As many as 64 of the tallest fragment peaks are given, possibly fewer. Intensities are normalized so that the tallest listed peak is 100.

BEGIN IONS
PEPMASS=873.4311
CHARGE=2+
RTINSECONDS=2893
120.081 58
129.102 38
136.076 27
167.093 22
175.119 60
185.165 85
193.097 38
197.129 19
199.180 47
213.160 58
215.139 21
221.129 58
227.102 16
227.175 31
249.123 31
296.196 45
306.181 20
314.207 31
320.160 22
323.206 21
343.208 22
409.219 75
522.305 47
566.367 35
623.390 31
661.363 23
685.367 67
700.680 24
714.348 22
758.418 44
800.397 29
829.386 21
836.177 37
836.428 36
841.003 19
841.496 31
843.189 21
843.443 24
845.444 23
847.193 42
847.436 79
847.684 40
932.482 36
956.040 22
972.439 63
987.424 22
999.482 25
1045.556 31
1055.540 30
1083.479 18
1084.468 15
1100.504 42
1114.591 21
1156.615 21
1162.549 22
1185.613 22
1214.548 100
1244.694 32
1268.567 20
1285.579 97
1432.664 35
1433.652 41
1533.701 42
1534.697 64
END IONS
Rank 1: VITFANQD(cam)DYISFR, very likely, 85%
Formula: C79H116N20O25
Mass error: +3.2 ppm
Organism: Homo sapiens
Neutral mass: 1744.848 Da
Residues whose order the peaks leave open: V1-I2, S12-F13
Fragment annotation: 120.08 (imm(F)), 136.08 (imm(Y)), 175.12 (y1), 185.17 (a2), 197.13 (int(IT-H2O)), 213.16 (b2), 215.14 (int(IT)), 221.13 (int(TF-CO)), 249.12 (int(TF)), 296.20 (b3-H2O), 314.21 (b3), 320.16 (int(TFA)), 409.22 (y3), 522.31 (y4), 685.37 (y5), 800.40 (y6), 972.44 (y7), 1083.48 (y8-NH3), 1100.50 (y8), 1214.55 (y9), 1268.57 (y10-NH3), 1285.58 (y10), 1432.66 (y11), 1533.70 (y12), 1534.70 (y12 iso1)

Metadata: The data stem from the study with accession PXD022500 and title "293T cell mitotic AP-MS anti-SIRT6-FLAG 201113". Taxonomy: Homo sapiens. Conditions of this sample: strain: HEK293T; material: cells; treatment: paclitaxel (mitotic arrest); time: mitosis; medium: DMEM with 10% fetal bovine serum; extract: anti-FLAG immunoprecipitation, in-gel digest. The protein sample was treated with trypsin for digestion. MS instrument: Q Exactive HF | fragmentation: HCD.